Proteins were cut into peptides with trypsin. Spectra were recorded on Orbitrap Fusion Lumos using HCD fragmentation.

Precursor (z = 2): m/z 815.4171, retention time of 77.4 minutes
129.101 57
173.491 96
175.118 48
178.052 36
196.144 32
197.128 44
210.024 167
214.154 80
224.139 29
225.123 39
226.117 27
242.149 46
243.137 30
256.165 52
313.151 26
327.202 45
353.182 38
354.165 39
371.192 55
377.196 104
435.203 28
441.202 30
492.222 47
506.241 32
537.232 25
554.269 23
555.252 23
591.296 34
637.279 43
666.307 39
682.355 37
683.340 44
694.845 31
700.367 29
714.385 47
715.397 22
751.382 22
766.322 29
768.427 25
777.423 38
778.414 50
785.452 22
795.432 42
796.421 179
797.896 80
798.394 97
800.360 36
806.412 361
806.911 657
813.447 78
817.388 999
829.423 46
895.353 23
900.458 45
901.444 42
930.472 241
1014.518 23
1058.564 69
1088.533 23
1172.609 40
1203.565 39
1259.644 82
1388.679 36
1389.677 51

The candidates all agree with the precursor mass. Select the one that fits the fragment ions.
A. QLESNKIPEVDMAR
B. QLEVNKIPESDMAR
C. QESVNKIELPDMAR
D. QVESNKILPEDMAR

A, sequence QLESNKIPEVDMAR. Matched b and y ions by option: 16 for A, 9 for B, 4 for C and 4 for D.

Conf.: almost certain
Peak annotations:
175.12,y1
377.20,y3
492.22,y4
591.30,y5
817.39,y7
930.47,y8
1058.56,y9
1172.61,y10
1259.64,y11
1388.68,y12
694.85,y12(2+)
751.38,y13(2+)
242.15,b2
371.19,b3
700.37,b6
813.45,b7
800.36,y7-17
224.14,b2-18
225.12,b2-17
353.18,b3-18
354.17,b3-17
441.20,b4-17
682.36,b6-18
683.34,b6-17
795.43,b7-18
796.42,b7-17
214.15,a2
785.45,a7
806.41,precursor-18(2+)
806.91,precursor-17(2+)
1389.68,y12 13C